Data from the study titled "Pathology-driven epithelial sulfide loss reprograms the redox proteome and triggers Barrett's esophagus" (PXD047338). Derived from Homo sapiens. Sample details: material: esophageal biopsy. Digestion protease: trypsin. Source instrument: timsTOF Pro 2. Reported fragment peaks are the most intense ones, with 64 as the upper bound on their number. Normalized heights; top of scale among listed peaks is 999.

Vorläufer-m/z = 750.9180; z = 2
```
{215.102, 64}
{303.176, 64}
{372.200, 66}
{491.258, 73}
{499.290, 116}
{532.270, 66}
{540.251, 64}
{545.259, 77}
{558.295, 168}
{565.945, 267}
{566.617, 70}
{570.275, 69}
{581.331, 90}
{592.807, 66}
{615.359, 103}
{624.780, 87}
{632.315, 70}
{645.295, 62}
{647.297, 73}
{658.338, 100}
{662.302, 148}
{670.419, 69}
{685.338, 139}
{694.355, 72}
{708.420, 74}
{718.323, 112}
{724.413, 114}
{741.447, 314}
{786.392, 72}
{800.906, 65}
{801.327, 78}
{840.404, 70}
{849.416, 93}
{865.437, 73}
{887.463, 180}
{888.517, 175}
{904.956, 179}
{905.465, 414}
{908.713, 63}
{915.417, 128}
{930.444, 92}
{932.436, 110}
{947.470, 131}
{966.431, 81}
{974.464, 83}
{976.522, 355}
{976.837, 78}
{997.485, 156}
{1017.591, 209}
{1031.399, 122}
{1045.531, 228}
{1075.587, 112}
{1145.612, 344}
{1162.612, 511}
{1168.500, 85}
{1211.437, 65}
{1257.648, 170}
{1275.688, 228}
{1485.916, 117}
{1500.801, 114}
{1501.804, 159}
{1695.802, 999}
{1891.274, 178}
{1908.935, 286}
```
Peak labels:
ion	m/z
y6	670.42
y7	741.45
y8	888.52
y10	1145.61
b9	1045.53
b11	1257.65
y7-NH3	724.41
Leading candidate: LLEQEFADVIVKP [very likely]
Mods: none
Formula: C70H113N15O21
Calculated monoisotopic mass: 1499.8235 Da
Error: -1.4 ppm
Bonds covered: 6 of 12
Protein: Cornulin (CRNN, Q9UBG3)
Measured neutral mass: 1499.821 Da
Order taken from the database: L1-E3, Q4-E5, D8-V9, I10-V11, K12-P13